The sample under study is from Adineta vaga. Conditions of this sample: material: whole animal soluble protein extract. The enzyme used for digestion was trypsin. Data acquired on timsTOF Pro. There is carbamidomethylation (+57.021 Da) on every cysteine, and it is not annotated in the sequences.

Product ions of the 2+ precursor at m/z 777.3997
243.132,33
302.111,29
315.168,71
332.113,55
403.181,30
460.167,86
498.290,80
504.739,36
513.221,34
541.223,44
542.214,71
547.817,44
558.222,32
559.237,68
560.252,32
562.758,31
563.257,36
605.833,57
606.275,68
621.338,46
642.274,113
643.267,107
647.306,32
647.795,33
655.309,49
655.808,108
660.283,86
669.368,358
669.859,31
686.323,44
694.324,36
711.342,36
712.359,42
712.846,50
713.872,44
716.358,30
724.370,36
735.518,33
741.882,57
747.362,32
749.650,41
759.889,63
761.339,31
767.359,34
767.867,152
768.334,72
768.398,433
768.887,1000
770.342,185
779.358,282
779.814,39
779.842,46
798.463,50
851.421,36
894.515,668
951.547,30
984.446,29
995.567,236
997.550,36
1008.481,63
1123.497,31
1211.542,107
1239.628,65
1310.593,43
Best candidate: QSEDVTPKPTRPQA (0.85)
Theoretical neutral mass: 1552.7845 Da; Error: +0.2 ppm; Bond coverage: 6 of 13; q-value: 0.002; Observed mass: 1552.785 Da; Order not shown by the fragments: Q1-S2, E3-D4, P7-K8, P9-R11, P12-A14
Peak labels:
  315.17 y3
  669.37 y6
  894.52 y8
  995.57 y9
  498.29 y9++
  547.82 y10++
  669.86 y12++
  460.17 b4
  559.24 b5
  660.28 b6
  1239.63 b11
  541.22 b5-H2O
  542.21 b5-NH3
  642.27 b6-H2O
  643.27 b6-NH3
  724.37 b13-NH3++
  768.40 precursor-H2O++
  768.89 precursor-NH3++